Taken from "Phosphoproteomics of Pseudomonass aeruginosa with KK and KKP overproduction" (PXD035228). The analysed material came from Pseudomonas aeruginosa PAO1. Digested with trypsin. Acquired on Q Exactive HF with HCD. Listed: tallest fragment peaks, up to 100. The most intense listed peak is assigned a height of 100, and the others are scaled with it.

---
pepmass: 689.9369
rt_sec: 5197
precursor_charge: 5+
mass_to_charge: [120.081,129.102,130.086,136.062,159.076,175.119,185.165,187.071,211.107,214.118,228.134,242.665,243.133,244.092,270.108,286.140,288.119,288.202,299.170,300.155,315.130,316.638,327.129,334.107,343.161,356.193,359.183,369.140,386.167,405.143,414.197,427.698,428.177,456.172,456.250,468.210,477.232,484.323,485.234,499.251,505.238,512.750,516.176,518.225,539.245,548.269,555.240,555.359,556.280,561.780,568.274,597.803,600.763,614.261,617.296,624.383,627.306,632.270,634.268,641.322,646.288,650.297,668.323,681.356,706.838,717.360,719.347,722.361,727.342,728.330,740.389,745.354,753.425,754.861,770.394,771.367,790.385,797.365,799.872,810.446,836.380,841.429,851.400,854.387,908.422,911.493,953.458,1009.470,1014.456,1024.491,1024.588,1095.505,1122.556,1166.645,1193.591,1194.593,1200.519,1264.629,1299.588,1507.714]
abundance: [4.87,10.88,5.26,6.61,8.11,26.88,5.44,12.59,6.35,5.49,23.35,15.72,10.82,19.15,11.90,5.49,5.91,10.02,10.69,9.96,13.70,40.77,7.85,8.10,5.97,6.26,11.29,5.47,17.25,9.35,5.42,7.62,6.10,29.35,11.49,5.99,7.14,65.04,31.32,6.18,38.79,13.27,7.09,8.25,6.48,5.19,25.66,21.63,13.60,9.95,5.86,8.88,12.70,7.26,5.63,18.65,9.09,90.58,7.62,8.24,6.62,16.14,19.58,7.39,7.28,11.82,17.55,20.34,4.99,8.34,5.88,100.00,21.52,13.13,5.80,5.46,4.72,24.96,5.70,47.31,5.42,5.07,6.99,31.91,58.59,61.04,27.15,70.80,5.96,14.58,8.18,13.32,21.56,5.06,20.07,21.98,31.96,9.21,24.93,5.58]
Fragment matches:
* 175.119 = y1 +R
* 288.202 = y2 +I
* 484.323 = y4 +PV
* 242.665 = y4²⁺
* 555.359 = y5 +A
* 722.361 = y6 +S[+79.9663]
* 851.400 = y7 +E
* 908.422 = y8 +G
* 1009.470 = y9 +T
* 505.238 = y9²⁺
* 1122.556 = y10 +I
* 561.780 = y10²⁺
* 1193.591 = y11 +A
* 1264.629 = y12 +A
* 1507.714 = y14 +NE
* 228.134 = b2 +VQ
* 299.170 = b3 +A
* 356.193 = b4 +G
* 485.234 = b5 +E
* 632.270 = b6 +M[+15.9949]
* 745.354 = b7 +I
* 1014.456 = b10 +PGD
* 1200.519 = b12 +GE
* 1299.588 = b13 +V
* 624.383 = y6-H3PO4
* 753.425 = y7-H3PO4
* 810.446 = y8-H3PO4
* 911.493 = y9-H3PO4
* 456.250 = y9-H3PO4²⁺
* 1166.645 = y12-H3PO4
* 211.107 = b2-NH3
* 468.210 = b5-NH3
* 568.274 = b6-CH4SO
* 614.261 = b6-H2O
* 681.356 = b7-CH4SO
* 727.342 = b7-H2O
* 728.330 = b7-NH3
* 717.360 = a7
* 159.076 = internal TG
* 187.071 = internal GE
* 214.118 = internal VN
* 243.133 = internal IE
* 244.092 = internal NE
* 270.108 = internal PGD
* 286.140 = internal GEV
* 288.119 = internal TGE
* 300.155 = internal IEG
* 315.130 = internal NEA
* 327.129 = internal PGDG
* 334.107 = internal GEM[+15.9949]
* 343.161 = internal VNE
* 386.167 = internal QAGE
* 405.143 = internal AGEM[+15.9949]
* 414.197 = internal AVNE
* 456.172 = internal PGDGE
* 555.240 = internal PGDGEV
* 1194.593 = y11 iso1
First choice: VQAGEM[+15.9949]IPGDGEVIEGVAAVNEAAITGES[+79.9663]APVIR
Conf.: 0.99
Mods: oxidation on M6 and phosphorylation on S29
Elemental formula: C143H238N39O55PS
Calculated monoisotopic mass: 3444.6484 Da
Precursor mass error: -0.1 ppm
Explained intensity: 72%
Cleavages seen: 21 of 33
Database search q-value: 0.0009
Protein match: Potassium-transporting ATPase ATP-binding subunit (kdpB, P57698)
Position in protein: 144-177
Organism: Pseudomonas aeruginosa
Precursor neutral mass: 3444.648 Da